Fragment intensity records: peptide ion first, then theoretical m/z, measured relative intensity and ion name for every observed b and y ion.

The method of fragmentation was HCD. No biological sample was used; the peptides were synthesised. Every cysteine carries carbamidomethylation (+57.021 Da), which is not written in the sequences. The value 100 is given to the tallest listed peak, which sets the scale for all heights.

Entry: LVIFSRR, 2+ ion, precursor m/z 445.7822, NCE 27
m/z: 175.119 Int.: 92 y1
m/z: 213.160 Int.: 100 b2
m/z: 283.164 Int.: 8 y4^2
m/z: 326.244 Int.: 18 b3
m/z: 339.706 Int.: 95 y5^2
m/z: 389.240 Int.: 48 y6^2
m/z: 418.252 Int.: 25 y3
m/z: 565.320 Int.: 52 y4
m/z: 678.405 Int.: 77 y5
m/z: 716.445 Int.: 35 b6
m/z: 777.473 Int.: 8 y6

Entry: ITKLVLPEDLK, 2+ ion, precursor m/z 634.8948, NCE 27
m/z: 147.113 Int.: 15 y1
m/z: 215.139 Int.: 18 b2
m/z: 260.197 Int.: 40 y2
m/z: 343.234 Int.: 25 b3
m/z: 375.224 Int.: 7 y3
m/z: 456.318 Int.: 46 b4
m/z: 527.829 Int.: 100 y9^2
m/z: 555.386 Int.: 31 b5
m/z: 578.353 Int.: 41 y10^2
m/z: 601.319 Int.: 76 y5
m/z: 668.471 Int.: 25 b6
m/z: 714.403 Int.: 71 y6
m/z: 813.472 Int.: 95 y7
m/z: 926.556 Int.: 85 y8
m/z: 1009.593 Int.: 21 b9
m/z: 1054.651 Int.: 20 y9
m/z: 1155.698 Int.: 2 y10

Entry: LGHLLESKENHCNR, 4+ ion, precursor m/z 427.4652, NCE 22
m/z: 171.113 Int.: 5 b2
m/z: 175.119 Int.: 2 y1
m/z: 225.100 Int.: 3 y3^2
m/z: 289.162 Int.: 3 y2
m/z: 293.629 Int.: 4 y4^2
m/z: 308.172 Int.: 14 b3
m/z: 332.195 Int.: 1 b6^2
m/z: 348.826 Int.: 80 y8^3
m/z: 350.651 Int.: 8 y5^2
m/z: 415.172 Int.: 6 y6^2
m/z: 420.223 Int.: 9 b11^3
m/z: 429.535 Int.: 8 y10^3
m/z: 449.193 Int.: 14 y3
m/z: 467.230 Int.: 14 y11^3
m/z: 479.220 Int.: 6 y7^2
m/z: 504.280 Int.: 3 b9^2
m/z: 512.916 Int.: 31 y12^3
m/z: 522.736 Int.: 19 y8^2
m/z: 531.923 Int.: 100 y13^3
m/z: 534.340 Int.: 5 b5
m/z: 561.301 Int.: 1 b10^2
m/z: 587.257 Int.: 17 y9^2
m/z: 643.799 Int.: 10 y10^2
m/z: 663.382 Int.: 18 b6
m/z: 700.341 Int.: 12 y11^2

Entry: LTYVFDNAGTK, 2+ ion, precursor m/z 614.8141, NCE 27
m/z: 147.113 Int.: 3 y1
m/z: 215.139 Int.: 45 b2
m/z: 305.182 Int.: 5 y3
m/z: 376.219 Int.: 3 y4
m/z: 378.202 Int.: 14 b3
m/z: 477.271 Int.: 8 b4
m/z: 490.262 Int.: 10 y5
m/z: 507.748 Int.: 9 y9^2
m/z: 605.289 Int.: 23 y6
m/z: 752.357 Int.: 100 y7
m/z: 851.426 Int.: 50 y8
m/z: 981.468 Int.: 24 b9
m/z: 1014.489 Int.: 69 y9
m/z: 1115.537 Int.: 12 y10